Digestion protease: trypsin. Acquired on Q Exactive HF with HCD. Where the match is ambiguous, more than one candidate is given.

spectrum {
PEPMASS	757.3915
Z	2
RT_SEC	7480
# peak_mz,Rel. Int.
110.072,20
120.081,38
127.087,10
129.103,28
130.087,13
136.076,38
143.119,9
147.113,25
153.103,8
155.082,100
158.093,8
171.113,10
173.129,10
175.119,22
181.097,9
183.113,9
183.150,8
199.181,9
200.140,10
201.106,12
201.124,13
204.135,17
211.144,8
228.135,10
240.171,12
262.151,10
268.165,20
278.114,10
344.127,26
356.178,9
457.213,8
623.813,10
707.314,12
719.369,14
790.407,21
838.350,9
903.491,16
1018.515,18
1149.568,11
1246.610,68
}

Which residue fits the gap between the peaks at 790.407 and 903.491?
The distance between the peaks is 113.084, which fits the residue mass of leucine or isoleucine (L/I), 113.084.

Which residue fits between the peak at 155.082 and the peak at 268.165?
It works out to 113.083, which fits leucine or isoleucine (L/I) (residue mass 113.084).

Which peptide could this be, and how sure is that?
PGIPMDIALNTESR
Reliability: near certain
Other candidates: none

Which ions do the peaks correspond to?
175.12 is y1+; 262.15 is y2+; 719.37 is y6+; 790.41 is y7+; 903.49 is y8+; 1018.52 is y9+; 1149.57 is y10+; 1246.61 is y11+; 623.81 is y11++; 155.08 is b2+; 268.17 is b3+; 158.09 is y1-NH3+; 127.09 is a2+; 240.17 is a3+; 143.12 is int GI-CO; 171.11 is int GI; 183.15 is int IP-CO; 200.14 is int LN-CO; 211.14 is int IP; 228.14 is int LN; 344.13 is int PMD; 457.21 is int IPMD

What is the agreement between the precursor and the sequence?
The deviation from the calculated m/z of 757.3876 is +5.2 ppm.

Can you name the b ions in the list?
b2 and b3.

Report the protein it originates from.
Hypoxia up-regulated protein 1 (CELE_T24H7.2, Q22758, Caenorhabditis elegans), residues 43 to 56.